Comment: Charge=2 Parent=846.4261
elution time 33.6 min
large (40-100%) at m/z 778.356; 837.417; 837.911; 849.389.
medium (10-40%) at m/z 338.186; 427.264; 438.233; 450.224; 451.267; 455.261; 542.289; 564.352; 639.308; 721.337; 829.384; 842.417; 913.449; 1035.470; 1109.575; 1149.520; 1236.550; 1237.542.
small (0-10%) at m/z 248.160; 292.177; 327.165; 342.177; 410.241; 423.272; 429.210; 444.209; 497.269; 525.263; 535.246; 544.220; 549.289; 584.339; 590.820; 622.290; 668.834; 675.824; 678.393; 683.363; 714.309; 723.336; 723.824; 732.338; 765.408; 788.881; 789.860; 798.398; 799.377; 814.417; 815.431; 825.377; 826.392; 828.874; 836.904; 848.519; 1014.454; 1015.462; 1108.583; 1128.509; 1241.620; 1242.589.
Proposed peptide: HSLLLNNTFNTFDR [90%]
Mods: none
Error: -3.0 ppm
Cleavages seen: 5 of 13
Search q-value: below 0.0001
Precursor neutral mass: 1690.838 Da
Stretches of unproven order: H1-L3, N7-T8, F9-R14
Matched peaks: 338.19 b3, 423.27 a4, 438.23 b8-H2O(2+), 451.27 b4, 564.35 b5, 668.83 y11-H2O(2+), 678.39 b6, 799.38 y6, 837.42 prec-H2O(2+), 837.91 prec-NH3(2+), 1014.45 y8, 1015.46 y8 13C, 1128.51 y9
Probably co-isolated: GGLNLSNWAGGDVSDTK/2 at m/z 845.90, with 248.16 y2, 342.18 b4, 450.22 y4, 455.26 b5, 549.29 y5, 721.34 y7, 778.36 y8, 842.42 b8, 913.45 b9, 1035.47 y10, 1149.52 y11, 1236.55 y12

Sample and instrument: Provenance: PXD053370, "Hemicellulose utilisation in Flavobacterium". Species sampled: Flavobacterium sp. F52. The sample: strain: DSM2064 (UW101); material: whole cells; medium: minimal A medium with xyloglucan. Proteolysis: trypsin. Source instrument: Orbitrap Fusion.